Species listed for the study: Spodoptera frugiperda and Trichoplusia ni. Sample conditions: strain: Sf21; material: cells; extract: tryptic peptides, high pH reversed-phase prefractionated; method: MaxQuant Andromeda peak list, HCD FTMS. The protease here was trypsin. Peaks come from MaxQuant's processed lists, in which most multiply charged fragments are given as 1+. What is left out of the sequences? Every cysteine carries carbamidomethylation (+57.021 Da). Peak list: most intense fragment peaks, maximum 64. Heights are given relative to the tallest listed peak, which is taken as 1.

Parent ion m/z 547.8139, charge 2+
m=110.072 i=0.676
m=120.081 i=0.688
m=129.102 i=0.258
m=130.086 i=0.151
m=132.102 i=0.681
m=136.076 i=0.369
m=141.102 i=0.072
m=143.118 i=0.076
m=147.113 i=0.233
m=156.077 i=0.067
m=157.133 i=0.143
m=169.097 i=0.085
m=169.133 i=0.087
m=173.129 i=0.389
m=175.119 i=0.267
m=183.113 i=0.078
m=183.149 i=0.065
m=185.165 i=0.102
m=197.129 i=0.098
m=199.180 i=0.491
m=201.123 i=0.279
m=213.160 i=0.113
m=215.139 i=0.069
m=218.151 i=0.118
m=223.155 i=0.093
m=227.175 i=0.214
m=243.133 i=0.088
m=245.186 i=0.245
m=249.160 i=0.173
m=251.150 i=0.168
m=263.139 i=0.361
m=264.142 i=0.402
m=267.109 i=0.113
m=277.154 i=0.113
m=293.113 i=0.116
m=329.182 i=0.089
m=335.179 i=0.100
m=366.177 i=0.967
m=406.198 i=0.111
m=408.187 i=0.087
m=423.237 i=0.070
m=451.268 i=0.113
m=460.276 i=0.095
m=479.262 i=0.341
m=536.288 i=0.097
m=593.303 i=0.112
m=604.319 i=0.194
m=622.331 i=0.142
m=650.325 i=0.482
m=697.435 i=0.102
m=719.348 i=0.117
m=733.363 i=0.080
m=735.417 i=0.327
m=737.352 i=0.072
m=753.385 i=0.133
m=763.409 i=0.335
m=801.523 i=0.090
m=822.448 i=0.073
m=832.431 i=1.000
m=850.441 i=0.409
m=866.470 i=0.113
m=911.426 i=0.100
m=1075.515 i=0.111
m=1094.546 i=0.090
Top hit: VEHIGGGLSLI (confidence 50%) / VEHIGGGISLI (confidence 50%)
Precursor neutral mass: 1093.613 Da
Identified fragments (best match):
| m/z | ion |
|---|---|
| 110.072 | imm H |
| 132.102 | y1 |
| 201.123 | a2 |
| 223.155 | int(HI-CO) |
| 227.175 | y2-H2O |
| 245.186 | y2 |
| 251.150 | int(HI) |
| 267.109 | int(EH) |
| 366.177 | b3 |
| 451.268 | a4 |
| 479.262 | b4 |
| 536.288 | b5 |
| 593.303 | b6 |
| 622.331 | a7 |
| 650.325 | b7 |
| 735.417 | a8 |
| 763.409 | b8 |
| 822.448 | a9 |
| 832.431 | b9-H2O |
| 850.441 | b9 |